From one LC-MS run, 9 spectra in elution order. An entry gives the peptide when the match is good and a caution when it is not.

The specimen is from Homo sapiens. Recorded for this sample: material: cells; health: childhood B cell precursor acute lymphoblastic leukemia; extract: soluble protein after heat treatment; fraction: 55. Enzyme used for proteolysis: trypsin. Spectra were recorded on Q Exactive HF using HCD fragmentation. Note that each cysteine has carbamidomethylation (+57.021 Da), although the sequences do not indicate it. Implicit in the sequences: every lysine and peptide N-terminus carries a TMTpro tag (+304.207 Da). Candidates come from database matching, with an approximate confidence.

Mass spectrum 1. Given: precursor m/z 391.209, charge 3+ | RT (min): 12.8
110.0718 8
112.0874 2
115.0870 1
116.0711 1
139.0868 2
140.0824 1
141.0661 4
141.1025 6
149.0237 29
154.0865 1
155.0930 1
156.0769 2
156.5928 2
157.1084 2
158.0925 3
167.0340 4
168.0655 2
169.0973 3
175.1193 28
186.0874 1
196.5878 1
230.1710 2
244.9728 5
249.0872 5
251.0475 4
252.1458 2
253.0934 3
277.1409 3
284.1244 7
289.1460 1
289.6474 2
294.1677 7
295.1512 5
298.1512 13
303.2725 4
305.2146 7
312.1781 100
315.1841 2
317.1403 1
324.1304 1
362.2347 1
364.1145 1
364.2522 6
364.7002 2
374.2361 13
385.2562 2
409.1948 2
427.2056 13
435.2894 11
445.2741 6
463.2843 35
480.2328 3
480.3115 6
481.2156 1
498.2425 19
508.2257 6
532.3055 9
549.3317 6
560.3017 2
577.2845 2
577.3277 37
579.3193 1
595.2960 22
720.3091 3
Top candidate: SANPADHR
Match confidence: firm, 99%
Peaks accounted for:
- 175.1193: y1
- 312.1781: y2
- 156.5928: y2²⁺
- 427.2056: y3
- 498.2425: y4
- 595.2960: y5
- 298.1512: y5²⁺
- 463.2843: b2
- 577.3277: b3
- 157.1084: y1-H2O
- 158.0925: y1-NH3
- 294.1677: y2-H2O
- 295.1512: y2-NH3
- 409.1948: y3-H2O
- 480.2328: y4-H2O
- 481.2156: y4-NH3
- 577.2845: y5-H2O
- 289.1460: y5-H2O²⁺
- 445.2741: b2-H2O
- 560.3017: b3-NH3
- 364.2522: a1
- 435.2894: a2
- 549.3317: a3
- 141.1025: internal PA-CO
- 169.0973: internal PA
- 186.0874: internal AN
- 253.0934: internal DH
- 284.1244: internal PAD
- 324.1304: internal ADH
- 110.0718: imm(H)
- 112.0874: imm(R-NH3)
- 305.2146: intact tag

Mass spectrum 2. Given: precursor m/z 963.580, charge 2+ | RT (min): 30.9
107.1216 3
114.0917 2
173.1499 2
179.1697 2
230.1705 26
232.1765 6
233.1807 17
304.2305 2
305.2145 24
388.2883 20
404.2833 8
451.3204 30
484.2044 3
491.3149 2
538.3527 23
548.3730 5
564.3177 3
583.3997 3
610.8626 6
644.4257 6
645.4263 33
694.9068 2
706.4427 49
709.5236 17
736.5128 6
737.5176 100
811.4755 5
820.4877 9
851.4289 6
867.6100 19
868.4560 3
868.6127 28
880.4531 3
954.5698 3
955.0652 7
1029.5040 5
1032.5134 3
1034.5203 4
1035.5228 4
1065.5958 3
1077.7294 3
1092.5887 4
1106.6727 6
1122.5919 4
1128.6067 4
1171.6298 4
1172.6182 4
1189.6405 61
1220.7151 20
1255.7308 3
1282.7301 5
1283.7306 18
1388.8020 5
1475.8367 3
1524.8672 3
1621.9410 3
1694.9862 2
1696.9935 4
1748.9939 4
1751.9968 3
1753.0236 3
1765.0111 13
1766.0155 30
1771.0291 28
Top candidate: KPE[Methyl]ENPASK
Match confidence: tentative, 45%
Lower-ranked matches: KPEE[Methyl]NPASK, tentative, 45%
Positional isomers that this scan does not fully resolve.
Peaks accounted for, assuming the first:
- 451.3204: y1
- 538.3527: y2
- 706.4427: y4
- 820.4877: y5
- 1092.5887: y7
- 1189.6405: y8
- 737.5176: b1
- 1106.6727: b4
- 1220.7151: b5
- 610.8626: b5²⁺
- 1388.8020: b7
- 694.9068: b7²⁺
- 1475.8367: b8
- 1171.6298: y8-H2O
- 1172.6182: y8-NH3
- 709.5236: a1
- 954.5698: parent-H2O²⁺
- 955.0652: parent-NH3²⁺
- 484.2044: internal PE[Methyl]EN
- 305.2145: intact tag

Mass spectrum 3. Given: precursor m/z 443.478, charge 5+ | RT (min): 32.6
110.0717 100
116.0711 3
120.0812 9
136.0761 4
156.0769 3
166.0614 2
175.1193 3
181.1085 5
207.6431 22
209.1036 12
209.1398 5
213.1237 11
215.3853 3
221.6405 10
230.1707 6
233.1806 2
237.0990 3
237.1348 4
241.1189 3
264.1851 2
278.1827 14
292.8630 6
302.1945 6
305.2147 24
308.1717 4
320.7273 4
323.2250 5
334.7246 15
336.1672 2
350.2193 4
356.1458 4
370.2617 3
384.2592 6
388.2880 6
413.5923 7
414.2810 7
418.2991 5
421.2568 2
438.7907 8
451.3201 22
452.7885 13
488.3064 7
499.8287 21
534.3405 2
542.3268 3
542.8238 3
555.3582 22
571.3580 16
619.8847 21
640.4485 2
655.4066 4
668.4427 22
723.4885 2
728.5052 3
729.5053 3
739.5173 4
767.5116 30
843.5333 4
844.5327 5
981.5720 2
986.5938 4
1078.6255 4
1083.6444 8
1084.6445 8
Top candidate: HLLVHAPE[Methyl]DKK
Match confidence: good, 85%
Lower-ranked matches: HLLVHAPED[Methyl]KK, speculative, 5%
Positional isomers that this scan does not fully resolve.
Peaks accounted for, assuming the first:
- 451.3201: y1
- 499.8287: y3²⁺
- 571.3580: y4²⁺
- 619.8847: y5²⁺
- 413.5923: y5³⁺
- 655.4066: y6²⁺
- 221.6405: b1²⁺
- 555.3582: b2
- 278.1827: b2²⁺
- 668.4427: b3
- 334.7246: b3²⁺
- 767.5116: b4
- 384.2592: b4²⁺
- 452.7885: b5²⁺
- 302.1945: b5³⁺
- 488.3064: b6²⁺
- 414.2810: a1
- 640.4485: a3
- 739.5173: a4
- 181.1085: internal HA-CO
- 209.1036: internal HA
- 209.1398: internal VH-CO
- 213.1237: internal PE[Methyl]-CO
- 237.1348: internal VH
- 241.1189: internal PE[Methyl]
- 308.1717: internal VHA
- 350.2193: internal LVH
- 356.1458: internal PE[Methyl]D
- 421.2568: internal LVHA
- 110.0717: imm(H)
- 305.2147: intact tag

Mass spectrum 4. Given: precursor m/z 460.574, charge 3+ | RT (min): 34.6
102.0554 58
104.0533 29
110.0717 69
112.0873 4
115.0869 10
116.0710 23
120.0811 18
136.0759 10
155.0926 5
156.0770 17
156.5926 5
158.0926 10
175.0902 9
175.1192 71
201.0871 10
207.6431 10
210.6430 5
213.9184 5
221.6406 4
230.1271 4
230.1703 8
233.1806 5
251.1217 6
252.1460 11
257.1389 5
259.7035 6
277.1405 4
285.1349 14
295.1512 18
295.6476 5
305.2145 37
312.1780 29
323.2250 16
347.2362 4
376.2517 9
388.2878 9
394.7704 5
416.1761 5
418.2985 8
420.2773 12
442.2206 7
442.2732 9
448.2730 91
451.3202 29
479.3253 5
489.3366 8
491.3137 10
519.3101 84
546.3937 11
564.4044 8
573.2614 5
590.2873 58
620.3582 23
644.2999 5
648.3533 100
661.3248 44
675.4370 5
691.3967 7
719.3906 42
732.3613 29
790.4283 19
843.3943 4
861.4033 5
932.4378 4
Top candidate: E[Methyl]AEAAMFHR
Match confidence: good, 90%
Peaks accounted for:
- 175.1192: y1
- 312.1780: y2
- 156.5926: y2²⁺
- 230.1271: y3²⁺
- 590.2873: y4
- 295.6476: y4²⁺
- 661.3248: y5
- 732.3613: y6
- 861.4033: y7
- 932.4378: y8
- 448.2730: b1
- 519.3101: b2
- 648.3533: b3
- 719.3906: b4
- 790.4283: b5
- 158.0926: y1-NH3
- 295.1512: y2-NH3
- 442.2206: y3-NH3
- 573.2614: y4-NH3
- 644.2999: y5-NH3
- 843.3943: y7-H2O
- 420.2773: a1
- 491.3137: a2
- 620.3582: a3
- 691.3967: a4
- 201.0871: internal AE
- 257.1389: internal FH-CO
- 285.1349: internal FH
- 416.1761: internal MFH
- 102.0554: imm(E)
- 104.0533: imm(M)
- 110.0717: imm(H)
- 112.0873: imm(R-NH3)
- 120.0811: imm(F)
- 305.2145: intact tag

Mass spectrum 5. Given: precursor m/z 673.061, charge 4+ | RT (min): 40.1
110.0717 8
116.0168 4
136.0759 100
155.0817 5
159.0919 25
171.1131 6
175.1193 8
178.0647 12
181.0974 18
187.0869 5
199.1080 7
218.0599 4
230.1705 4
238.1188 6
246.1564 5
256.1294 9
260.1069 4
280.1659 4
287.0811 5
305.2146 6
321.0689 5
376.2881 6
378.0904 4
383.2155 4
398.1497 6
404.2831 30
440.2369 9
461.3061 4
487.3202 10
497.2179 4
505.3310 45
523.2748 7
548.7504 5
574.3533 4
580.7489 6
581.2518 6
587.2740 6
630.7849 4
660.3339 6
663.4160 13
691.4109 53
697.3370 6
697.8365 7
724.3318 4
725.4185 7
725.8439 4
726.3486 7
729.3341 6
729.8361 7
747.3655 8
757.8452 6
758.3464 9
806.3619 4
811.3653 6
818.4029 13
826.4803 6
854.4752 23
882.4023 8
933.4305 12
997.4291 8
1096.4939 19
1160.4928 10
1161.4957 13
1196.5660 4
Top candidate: VTWYCCGPTVYDASHM[Oxidation]GHAR at M+1
Match confidence: firm, 99%
Peaks accounted for:
- 175.1193: y1
- 246.1564: y2
- 383.2155: y3
- 440.2369: y4
- 587.2740: y5
- 724.3318: y6
- 811.3653: y7
- 882.4023: y8
- 997.4291: y9
- 1160.4928: y10
- 580.7489: y10²⁺
- 729.3341: y13²⁺
- 757.8452: y14²⁺
- 404.2831: b1
- 505.3310: b2
- 691.4109: b3
- 854.4752: b4
- 523.2748: y5-CH4SO
- 660.3339: y6-CH4SO
- 747.3655: y7-CH4SO
- 818.4029: y8-CH4SO
- 933.4305: y9-CH4SO
- 1096.4939: y10-CH4SO
- 548.7504: y10-CH4SO²⁺
- 697.3370: y13-CH4SO²⁺
- 725.8439: y14-CH4SO²⁺
- 487.3202: b2-H2O
- 376.2881: a1
- 663.4160: a3
- 826.4803: a4
- 155.0817: internal GP
- 171.1131: internal PT-CO
- 181.0974: internal PT-H2O
- 199.1080: internal PT
- 218.0599: internal CG
- 238.1188: internal GPT-H2O
- 256.1294: internal GPT
- 321.0689: internal CC
- 378.0904: internal CCG
- 110.0717: imm(H)
- 136.0759: imm(Y)
- 159.0919: imm(W)
- 305.2146: intact tag
- 581.2518: y10²⁺ 13C
- 697.8365: y13-CH4SO²⁺ 13C
- 726.3486: y14-CH4SO²⁺ 13C
- 729.8361: y13²⁺ 13C
- 758.3464: y14²⁺ 13C
- 1161.4957: y10 13C

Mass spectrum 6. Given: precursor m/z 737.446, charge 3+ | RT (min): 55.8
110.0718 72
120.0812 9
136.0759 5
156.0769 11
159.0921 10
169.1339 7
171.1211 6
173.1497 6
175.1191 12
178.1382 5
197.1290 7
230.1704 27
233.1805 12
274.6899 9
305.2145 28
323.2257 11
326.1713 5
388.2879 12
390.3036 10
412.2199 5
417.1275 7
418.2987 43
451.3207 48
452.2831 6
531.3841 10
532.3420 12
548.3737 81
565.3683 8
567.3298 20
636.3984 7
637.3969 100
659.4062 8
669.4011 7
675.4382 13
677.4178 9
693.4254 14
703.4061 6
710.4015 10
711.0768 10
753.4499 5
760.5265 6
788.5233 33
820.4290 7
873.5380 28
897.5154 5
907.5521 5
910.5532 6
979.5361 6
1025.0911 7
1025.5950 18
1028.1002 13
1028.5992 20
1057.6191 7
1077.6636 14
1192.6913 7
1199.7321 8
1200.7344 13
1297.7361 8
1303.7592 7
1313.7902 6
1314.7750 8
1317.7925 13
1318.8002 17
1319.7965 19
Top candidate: LISGLPSLNHPVEPK at M+1
Match confidence: good, 85%
Lower-ranked matches: something else, speculative, 15%
Peaks accounted for:
- 451.3207: y1
- 548.3737: y2
- 274.6899: y2²⁺
- 677.4178: y3
- 873.5380: y5
- 418.2987: b1
- 531.3841: b2
- 675.4382: b4
- 788.5233: b5
- 1199.7321: b9
- 659.4062: y3-H2O
- 390.3036: a1
- 760.5265: a5
- 326.1713: internal PVE
- 412.2199: internal PSLN
- 110.0718: imm(H)
- 305.2145: intact tag
- 1200.7344: b9 13C

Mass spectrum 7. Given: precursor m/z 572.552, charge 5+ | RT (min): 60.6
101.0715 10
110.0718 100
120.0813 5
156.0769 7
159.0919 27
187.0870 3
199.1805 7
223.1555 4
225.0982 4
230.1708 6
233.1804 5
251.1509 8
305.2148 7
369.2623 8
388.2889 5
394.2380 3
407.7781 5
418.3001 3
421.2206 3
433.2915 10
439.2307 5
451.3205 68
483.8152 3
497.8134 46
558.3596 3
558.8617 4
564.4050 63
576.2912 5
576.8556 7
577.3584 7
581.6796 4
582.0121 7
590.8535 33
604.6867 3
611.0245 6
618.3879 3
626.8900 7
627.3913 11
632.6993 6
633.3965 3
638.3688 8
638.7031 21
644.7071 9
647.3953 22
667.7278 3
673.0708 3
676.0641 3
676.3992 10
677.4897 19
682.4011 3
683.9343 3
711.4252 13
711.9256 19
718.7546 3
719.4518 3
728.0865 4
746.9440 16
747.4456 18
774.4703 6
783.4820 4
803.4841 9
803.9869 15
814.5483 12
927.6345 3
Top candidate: KQEWIQAIHSTIHLLK at M+1
Match confidence: firm, 99%
Peaks accounted for:
- 451.3205: y1
- 564.4050: y2
- 677.4897: y3
- 814.5483: y4
- 407.7781: y4²⁺
- 927.6345: y5
- 558.3596: y7²⁺
- 626.8900: y8²⁺
- 369.2623: b1²⁺
- 433.2915: b2²⁺
- 497.8134: b3²⁺
- 590.8535: b4²⁺
- 647.3953: b5²⁺
- 711.4252: b6²⁺
- 746.9440: b7²⁺
- 803.4841: b8²⁺
- 581.6796: b9³⁺
- 774.4703: y11-NH3²⁺
- 223.1555: internal IH-CO
- 225.0982: internal HS
- 251.1509: internal IH
- 439.2307: internal IHST
- 101.0715: imm(Q)
- 110.0718: imm(H)
- 159.0919: imm(W)
- 305.2148: intact tag
- 558.8617: y7²⁺ 13C
- 582.0121: b9³⁺ 13C
- 627.3913: y8²⁺ 13C
- 711.9256: b6²⁺ 13C
- 747.4456: b7²⁺ 13C
- 803.9869: b8²⁺ 13C

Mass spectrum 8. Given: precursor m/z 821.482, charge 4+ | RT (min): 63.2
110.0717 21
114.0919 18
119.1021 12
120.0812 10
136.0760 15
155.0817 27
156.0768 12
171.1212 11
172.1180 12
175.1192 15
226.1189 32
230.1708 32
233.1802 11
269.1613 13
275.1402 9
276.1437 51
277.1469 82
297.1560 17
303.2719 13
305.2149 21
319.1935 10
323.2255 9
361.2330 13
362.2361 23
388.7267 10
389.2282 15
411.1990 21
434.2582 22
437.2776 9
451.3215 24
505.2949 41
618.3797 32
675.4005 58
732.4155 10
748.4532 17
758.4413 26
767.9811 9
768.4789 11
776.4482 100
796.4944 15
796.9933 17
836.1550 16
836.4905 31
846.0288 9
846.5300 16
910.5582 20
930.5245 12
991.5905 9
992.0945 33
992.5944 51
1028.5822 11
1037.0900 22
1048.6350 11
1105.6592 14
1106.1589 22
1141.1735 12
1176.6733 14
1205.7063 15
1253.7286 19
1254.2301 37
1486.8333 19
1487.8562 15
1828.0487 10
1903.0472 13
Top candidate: EALGTPGAANLYQVFIKYKER at M+2
Match confidence: fair, 65%
Lower-ranked matches: EALGTPGAANLYQ[Deamidated]VFIKYKER at M+1, speculative, 20%; EALGTPGAAN[Deamidated]LYQVFIKYKER at M+1, speculative, 15%
The extra dalton could be deamidation or an isotope peak.
Peaks accounted for, assuming the first:
- 175.1192: y1
- 796.4944: y7²⁺
- 846.0288: y8²⁺
- 991.5905: y10²⁺
- 434.2582: b1
- 505.2949: b2
- 618.3797: b3
- 675.4005: b4
- 776.4482: b5
- 930.5245: b7
- 758.4413: b5-H2O
- 748.4532: a5
- 226.1189: internal PGA
- 297.1560: internal PGAA
- 411.1990: internal PGAAN
- 120.0812: imm(F)
- 136.0760: imm(Y)
- 305.2149: intact tag
- 796.9933: y7²⁺ 13C
- 846.5300: y8²⁺ 13C
- 992.0945: y10²⁺ 13C
- 992.5944: y10²⁺ 13C2

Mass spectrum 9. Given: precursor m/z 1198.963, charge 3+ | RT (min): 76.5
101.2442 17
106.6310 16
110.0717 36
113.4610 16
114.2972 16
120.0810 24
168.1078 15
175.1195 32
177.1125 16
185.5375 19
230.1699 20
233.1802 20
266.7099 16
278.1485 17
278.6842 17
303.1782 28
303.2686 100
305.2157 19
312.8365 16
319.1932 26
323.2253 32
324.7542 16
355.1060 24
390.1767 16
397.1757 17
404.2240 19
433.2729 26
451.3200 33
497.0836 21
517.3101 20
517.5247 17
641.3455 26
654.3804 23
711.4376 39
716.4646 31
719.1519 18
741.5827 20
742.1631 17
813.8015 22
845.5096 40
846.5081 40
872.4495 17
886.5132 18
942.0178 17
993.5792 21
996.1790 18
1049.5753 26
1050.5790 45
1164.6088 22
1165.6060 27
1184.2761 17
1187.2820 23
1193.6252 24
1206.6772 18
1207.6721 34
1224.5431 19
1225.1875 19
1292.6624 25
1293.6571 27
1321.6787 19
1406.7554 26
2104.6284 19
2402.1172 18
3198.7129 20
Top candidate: QGLLEFVDITATNHTNEIQDYLQQLTGAR at M+2
Match confidence: good, 85%
Lower-ranked matches: something else, speculative, 15%
Peaks accounted for:
- 175.1195: y1
- 303.1782: y3
- 404.2240: y4
- 517.3101: y5
- 886.5132: y8
- 1049.5753: y9
- 1164.6088: y10
- 1292.6624: y11
- 433.2729: b1
- 716.4646: b4
- 845.5096: b5
- 1206.6772: b8
- 110.0717: imm(H)
- 120.0810: imm(F)
- 305.2157: intact tag
- 846.5081: b5 13C
- 1050.5790: y9 13C
- 1165.6060: y10 13C
- 1207.6721: b8 13C
- 1293.6571: y11 13C